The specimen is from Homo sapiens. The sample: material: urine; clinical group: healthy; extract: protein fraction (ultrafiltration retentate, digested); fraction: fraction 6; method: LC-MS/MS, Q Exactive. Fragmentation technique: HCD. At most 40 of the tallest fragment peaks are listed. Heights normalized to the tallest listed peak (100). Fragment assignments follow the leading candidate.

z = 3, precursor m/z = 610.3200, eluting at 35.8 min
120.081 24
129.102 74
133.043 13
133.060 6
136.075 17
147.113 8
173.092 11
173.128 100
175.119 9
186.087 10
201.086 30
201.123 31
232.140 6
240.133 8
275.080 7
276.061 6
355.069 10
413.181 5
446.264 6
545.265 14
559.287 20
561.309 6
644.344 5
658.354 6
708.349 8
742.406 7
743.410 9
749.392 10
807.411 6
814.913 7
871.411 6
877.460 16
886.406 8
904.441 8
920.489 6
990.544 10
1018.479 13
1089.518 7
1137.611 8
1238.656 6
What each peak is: [(147.113, "y1"), (446.264, "y4"), (877.460, "y8"), (990.544, "y9"), (1137.611, "y10"), (1238.656, "y11"), (749.392, "y14²⁺"), (814.913, "y15²⁺"), (201.123, "b2"), (129.102, "y1-H2O"), (173.128, "a2"), (120.081, "imm F")]
Assignment: SLMSTATFLTSKDEGLK
Match confidence: secure, 99%
Next best: none in contention
Elemental formula: C79H133N19O28S | Theoretical neutral mass: 1827.9288 Da | Mass error: +5.1 ppm | Share of listed intensity explained: 53% | Taxon: Homo sapiens